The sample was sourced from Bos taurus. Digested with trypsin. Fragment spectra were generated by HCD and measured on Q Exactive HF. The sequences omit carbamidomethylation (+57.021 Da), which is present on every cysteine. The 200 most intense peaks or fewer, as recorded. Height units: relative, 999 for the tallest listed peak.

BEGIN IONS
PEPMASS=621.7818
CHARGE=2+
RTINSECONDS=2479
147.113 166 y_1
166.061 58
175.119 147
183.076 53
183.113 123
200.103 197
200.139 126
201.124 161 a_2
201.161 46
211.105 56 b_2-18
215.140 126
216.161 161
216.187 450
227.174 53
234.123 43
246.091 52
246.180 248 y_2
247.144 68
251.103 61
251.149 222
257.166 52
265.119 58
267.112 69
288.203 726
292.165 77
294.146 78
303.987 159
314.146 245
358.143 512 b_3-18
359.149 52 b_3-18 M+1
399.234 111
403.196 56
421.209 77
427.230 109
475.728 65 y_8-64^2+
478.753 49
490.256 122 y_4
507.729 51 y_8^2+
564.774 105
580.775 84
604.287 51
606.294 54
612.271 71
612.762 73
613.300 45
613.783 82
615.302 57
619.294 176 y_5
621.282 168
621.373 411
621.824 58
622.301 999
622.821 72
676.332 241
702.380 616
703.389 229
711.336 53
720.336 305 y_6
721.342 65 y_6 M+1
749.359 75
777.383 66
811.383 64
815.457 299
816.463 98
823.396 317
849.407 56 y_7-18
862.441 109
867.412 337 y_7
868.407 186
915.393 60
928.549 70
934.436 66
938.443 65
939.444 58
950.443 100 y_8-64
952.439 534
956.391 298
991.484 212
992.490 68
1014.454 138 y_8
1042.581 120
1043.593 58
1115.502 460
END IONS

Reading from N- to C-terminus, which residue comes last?
Residue: lysine (K).

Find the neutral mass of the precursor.
1241.549 Da, calculated as (m/z − 1.00728) × 2.

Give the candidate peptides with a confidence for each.
1. EVM[+15.9949]FTEEDVK (99%)
Looks chimeric with: KYEFGESDLR (2+, m/z 622.30): 175.119 y_1, 288.203 y_2, 292.165 b_2, 421.209 b_3, 676.332 y_6, 823.396 y_7, 952.439 y_8, 1115.502 y_9